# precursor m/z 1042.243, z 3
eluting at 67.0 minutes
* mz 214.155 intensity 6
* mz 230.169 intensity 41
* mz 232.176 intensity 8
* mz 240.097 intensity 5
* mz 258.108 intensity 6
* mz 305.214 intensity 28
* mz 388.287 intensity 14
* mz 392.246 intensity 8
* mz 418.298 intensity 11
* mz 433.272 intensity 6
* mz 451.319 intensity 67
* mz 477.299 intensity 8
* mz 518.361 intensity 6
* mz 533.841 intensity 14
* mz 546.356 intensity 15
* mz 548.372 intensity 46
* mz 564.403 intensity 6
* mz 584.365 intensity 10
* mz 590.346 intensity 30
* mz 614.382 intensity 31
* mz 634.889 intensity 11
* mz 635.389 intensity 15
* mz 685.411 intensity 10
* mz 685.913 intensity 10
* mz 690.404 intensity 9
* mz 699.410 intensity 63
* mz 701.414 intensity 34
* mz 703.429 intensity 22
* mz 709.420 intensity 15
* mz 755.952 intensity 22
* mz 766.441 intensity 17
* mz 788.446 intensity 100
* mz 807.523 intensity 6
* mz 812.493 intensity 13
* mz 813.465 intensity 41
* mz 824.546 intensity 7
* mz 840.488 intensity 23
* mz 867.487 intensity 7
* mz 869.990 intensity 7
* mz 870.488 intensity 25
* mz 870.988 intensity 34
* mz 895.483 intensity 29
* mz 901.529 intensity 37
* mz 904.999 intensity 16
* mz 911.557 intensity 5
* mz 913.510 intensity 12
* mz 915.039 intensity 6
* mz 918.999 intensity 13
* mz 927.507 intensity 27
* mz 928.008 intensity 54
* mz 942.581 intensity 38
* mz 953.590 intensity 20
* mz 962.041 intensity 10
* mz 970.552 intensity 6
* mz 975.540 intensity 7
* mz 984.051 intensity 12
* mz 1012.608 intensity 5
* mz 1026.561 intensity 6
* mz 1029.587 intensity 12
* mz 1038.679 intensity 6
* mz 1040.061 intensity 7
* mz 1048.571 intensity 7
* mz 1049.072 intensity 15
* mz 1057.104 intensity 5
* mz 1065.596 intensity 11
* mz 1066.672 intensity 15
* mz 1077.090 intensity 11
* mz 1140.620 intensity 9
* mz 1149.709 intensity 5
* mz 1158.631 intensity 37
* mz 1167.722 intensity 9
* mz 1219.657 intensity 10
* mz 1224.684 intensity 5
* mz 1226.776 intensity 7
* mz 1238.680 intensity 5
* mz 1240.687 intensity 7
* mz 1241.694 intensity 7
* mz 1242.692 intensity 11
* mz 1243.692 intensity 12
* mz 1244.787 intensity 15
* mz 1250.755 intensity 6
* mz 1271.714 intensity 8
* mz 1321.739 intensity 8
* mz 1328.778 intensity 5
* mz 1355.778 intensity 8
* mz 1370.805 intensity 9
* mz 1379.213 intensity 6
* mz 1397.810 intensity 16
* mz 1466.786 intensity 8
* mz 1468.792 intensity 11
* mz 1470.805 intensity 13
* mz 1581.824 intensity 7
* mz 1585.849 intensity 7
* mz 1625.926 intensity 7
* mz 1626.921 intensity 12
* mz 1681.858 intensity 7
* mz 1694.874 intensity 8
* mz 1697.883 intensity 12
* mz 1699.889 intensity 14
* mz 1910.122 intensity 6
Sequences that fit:
1. (tmtpro)-SK(tmtpro)ELTTEIDNNIEQISSYK(tmtpro) | near certain
Molecular formula: C118[13C]21H229N27[15N]6O46
Explained intensity: 57%
Organism: Homo sapiens
Residues the ladder does not order: none
Fragment ions: 451.319 (y1), 614.382 (y2), 701.414 (y3), 788.446 (y4), 901.529 (y5), 1029.587 (y6), 1158.631 (y7), 1271.714 (y8), 392.246 (b1), 824.546 (b2), 953.590 (b3), 477.299 (b3(2+)), 1066.672 (b4), 533.841 (b4(2+)), 1167.722 (b5), 584.365 (b5(2+)), 634.889 (b6(2+)), 1397.810 (b7), 699.410 (b7(2+)), 755.952 (b8(2+)), 1625.926 (b9), 813.465 (b9(2+)), 870.488 (b10(2+)), 927.507 (b11(2+)), 984.051 (b12(2+)), 1048.571 (b13(2+)), 1140.620 (y7-18), 807.523 (b2-17), 1149.709 (b5-18), 1250.755 (b6-18), 690.404 (b7-18(2+)), 918.999 (b11-17(2+)), 975.540 (b12-17(2+)), 1040.061 (b13-17(2+)), 1038.679 (a4), 240.097 (int. EQ-18), 258.108 (int. EQ), 305.214 (tag ion), 635.389 (b6(2+) M+1), 870.988 (b10(2+) M+1), 928.008 (b11(2+) M+1), 1049.072 (b13(2+) M+1), 1626.921 (b9 M+1)

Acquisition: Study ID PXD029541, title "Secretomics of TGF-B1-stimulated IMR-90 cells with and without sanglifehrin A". Species sampled: Homo sapiens. Sample conditions: strain: IMR-90; material: lung fibroblast culture supernatant (secretome); method: TMT multiplexed, Orbitrap Fusion Lumos; extract: tryptic peptides. The peptides come from proteins digested with trypsin.